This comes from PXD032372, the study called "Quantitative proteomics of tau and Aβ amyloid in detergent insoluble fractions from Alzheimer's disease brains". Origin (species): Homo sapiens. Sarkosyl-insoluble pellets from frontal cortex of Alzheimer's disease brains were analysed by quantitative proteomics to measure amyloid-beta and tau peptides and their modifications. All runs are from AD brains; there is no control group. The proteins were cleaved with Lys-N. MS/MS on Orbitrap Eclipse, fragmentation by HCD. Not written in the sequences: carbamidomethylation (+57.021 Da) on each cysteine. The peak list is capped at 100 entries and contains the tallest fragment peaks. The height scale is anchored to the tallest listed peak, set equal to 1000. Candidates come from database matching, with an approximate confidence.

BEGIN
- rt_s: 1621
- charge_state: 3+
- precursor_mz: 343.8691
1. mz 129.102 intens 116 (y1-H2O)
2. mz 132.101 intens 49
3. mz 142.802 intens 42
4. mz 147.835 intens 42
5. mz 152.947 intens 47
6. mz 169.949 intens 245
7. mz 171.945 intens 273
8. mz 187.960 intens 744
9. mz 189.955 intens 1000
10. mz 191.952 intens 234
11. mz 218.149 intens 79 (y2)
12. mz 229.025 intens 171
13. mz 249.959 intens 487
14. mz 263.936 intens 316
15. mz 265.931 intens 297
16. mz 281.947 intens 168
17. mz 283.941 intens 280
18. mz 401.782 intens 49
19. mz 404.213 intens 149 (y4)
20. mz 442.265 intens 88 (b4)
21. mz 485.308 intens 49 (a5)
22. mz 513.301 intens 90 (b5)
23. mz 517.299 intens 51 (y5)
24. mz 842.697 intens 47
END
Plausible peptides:
1. KLEAALGEAK 90%
Calculated mass: 1028.5866 Da
Error: -1.1 ppm
Intensity explained: 12%
Bond coverage: 4 of 9
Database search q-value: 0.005
Taxon: Homo sapiens
Neutral mass: 1028.585 Da
Residues the ladder does not order: K1-A4, G7-E8, A9-K10